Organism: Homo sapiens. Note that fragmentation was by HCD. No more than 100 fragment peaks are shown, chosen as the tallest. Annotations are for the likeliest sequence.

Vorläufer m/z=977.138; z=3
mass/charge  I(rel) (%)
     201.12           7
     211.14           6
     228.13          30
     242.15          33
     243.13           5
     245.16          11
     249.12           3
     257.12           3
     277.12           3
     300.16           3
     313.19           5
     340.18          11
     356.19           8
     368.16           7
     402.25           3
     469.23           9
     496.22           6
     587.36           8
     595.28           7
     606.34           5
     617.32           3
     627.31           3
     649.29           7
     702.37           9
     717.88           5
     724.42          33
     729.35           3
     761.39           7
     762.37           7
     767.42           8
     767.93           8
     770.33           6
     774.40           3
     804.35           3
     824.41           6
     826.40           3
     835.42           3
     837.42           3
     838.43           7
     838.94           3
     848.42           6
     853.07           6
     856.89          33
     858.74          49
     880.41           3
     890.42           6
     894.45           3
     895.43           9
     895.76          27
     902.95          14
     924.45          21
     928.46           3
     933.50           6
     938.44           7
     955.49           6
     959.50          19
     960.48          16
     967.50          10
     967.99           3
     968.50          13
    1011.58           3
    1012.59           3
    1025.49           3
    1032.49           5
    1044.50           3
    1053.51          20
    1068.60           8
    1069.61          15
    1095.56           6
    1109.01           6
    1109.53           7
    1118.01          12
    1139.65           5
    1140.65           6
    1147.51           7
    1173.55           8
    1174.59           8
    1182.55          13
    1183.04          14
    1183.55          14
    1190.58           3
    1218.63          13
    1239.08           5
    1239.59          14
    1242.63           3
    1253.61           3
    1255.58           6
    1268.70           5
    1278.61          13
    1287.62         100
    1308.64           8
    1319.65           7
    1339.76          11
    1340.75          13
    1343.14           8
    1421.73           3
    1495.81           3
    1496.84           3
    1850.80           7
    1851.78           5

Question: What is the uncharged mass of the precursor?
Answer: The expression (m/z − 1.00728) × 3 evaluates to 2928.392 Da.

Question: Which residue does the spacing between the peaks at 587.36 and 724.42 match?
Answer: For a gap of 137.06, the match is histidine (H), with residue mass 137.06.

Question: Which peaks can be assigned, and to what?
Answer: y4 at 587.36, y5 at 724.42, y8 at 967.50, y9 at 1095.56, y11 at 1319.65, y14 2+ at 838.43, y15 2+ at 902.95, y16 2+ at 960.48, y18 2+ at 1053.51, y19 2+ at 1118.01, y20 2+ at 1182.55, y21 2+ at 1239.08, y22 2+ at 1287.62, y22 3+ at 858.74, b2 at 228.13, b3 at 356.19, b7 at 824.41, y15-NH3 2+ at 894.45, y18-H2O 2+ at 1044.50, y19-H2O 2+ at 1109.01, y19-NH3 2+ at 1109.53, y20-H2O 2+ at 1173.55, y22-H2O 2+ at 1278.61, y23-NH3 2+ at 1343.14, int. QAG at 257.12, int. PLE at 340.18, int. PLEE at 469.23, y21 2+ M+1 at 1239.59

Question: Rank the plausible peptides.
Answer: [+43.0058]-ALQPLEEGEDEEKVSHQAGDHWLIR, high